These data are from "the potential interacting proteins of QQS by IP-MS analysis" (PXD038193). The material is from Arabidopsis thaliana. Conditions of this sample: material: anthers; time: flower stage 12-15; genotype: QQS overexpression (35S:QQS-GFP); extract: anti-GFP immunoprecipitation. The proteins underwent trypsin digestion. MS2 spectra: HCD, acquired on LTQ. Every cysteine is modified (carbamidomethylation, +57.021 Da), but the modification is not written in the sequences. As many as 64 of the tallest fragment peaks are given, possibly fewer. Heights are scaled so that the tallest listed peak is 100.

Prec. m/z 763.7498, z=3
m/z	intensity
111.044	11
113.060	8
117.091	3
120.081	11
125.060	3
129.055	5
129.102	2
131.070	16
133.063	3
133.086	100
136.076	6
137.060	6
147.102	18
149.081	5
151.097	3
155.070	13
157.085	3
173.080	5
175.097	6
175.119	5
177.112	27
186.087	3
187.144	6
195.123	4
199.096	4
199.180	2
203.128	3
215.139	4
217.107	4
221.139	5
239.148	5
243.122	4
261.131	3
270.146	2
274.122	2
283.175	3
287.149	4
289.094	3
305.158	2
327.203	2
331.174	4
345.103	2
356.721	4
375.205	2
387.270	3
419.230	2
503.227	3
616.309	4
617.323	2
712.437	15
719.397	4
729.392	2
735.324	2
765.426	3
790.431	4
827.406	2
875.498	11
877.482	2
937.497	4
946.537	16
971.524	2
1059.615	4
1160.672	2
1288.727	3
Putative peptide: LTCGAIAGTVGQTIAYPLDVIR
Estimated probability: 99%
Modified residues: only the fixed ones | Molecular formula: C101H169N27O31S | Precursor error: +3.4 ppm | Explained intensity: 21% | Stretches of unproven order: L1-T2, C3-A5, A7-G11, P17-D19, V20-I21
Marked peaks:
111.044	11	?
113.060	8	?
117.091	3	?
120.081	11	?
125.060	3	?
129.055	5	?
129.102	2	?
131.070	16	?
133.063	3	?
133.086	100	?
136.076	6	Imm-Y
137.060	6	?
147.102	18	?
149.081	5	?
151.097	3	?
155.070	13	?
157.085	3	?
173.080	5	?
175.097	6	?
175.119	5	y1
177.112	27	?
186.087	3	?
187.144	6	a2
195.123	4	?
199.096	4	?
199.180	2	?
203.128	3	?
215.139	4	b2
217.107	4	?
221.139	5	?
239.148	5	?
243.122	4	?
261.131	3	?
270.146	2	?
274.122	2	?
283.175	3	?
287.149	4	?
289.094	3	int CGA
305.158	2	?
327.203	2	?
331.174	4	?
345.103	2	?
356.721	4	y6 2+
375.205	2	?
387.270	3	y3
419.230	2	?
503.227	3	b5
616.309	4	b6
617.323	2	?
712.437	15	y6
719.397	4	?
729.392	2	?
735.324	2	?
765.426	3	?
790.431	4	?
827.406	2	b9-H2O
875.498	11	y7
877.482	2	?
937.497	4	?
946.537	16	y8
971.524	2	?
1059.615	4	y9
1160.672	2	y10
1288.727	3	y11